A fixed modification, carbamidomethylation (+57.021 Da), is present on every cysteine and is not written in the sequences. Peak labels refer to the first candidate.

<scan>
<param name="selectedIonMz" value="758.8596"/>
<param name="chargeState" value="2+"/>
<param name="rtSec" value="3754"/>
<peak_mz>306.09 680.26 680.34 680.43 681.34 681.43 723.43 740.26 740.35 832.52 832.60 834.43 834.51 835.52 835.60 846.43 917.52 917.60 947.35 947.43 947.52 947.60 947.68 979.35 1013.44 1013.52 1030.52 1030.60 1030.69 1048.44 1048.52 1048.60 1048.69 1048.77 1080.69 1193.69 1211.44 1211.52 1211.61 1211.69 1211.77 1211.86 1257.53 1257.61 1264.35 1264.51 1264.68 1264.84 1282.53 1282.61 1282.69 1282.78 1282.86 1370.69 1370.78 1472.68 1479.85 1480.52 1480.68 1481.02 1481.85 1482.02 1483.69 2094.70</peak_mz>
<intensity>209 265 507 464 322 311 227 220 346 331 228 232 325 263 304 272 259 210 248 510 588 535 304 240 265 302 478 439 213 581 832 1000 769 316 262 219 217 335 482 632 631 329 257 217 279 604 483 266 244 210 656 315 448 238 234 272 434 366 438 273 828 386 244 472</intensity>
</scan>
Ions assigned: b3+ at 306.09, y12++ at 723.43, y7+ at 832.52, y8+ at 947.52, b9+ at 1013.52, y9-H2O+ at 1030.69, y9+ at 1048.60, y10-H2O+ at 1193.69, y10+ at 1211.69, b11+ at 1257.53, y11+ at 1282.69, b12+ at 1370.69
Peptide call: AYAYTDSQLDELK - 0.90
Mods: none | Chemical formula: C67H101N15O25 | Monoisotopic mass: 1515.7093 Da | Bonds covered: 9 of 12 | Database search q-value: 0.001 | Precursor neutral mass: 1515.705 Da | Order not shown by the fragments: S7-L9, D10-E11

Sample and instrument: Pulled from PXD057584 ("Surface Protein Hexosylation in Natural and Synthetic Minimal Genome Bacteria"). The study covers Mycoplasmoides genitalium G37 and Mycoplasma mycoides subsp. capri str. GM12. Digestion of the proteins employed trypsin. Measured on LTQ Orbitrap Velos Pro. Low-resolution MS/MS; allow 0.5 m/z on fragment masses.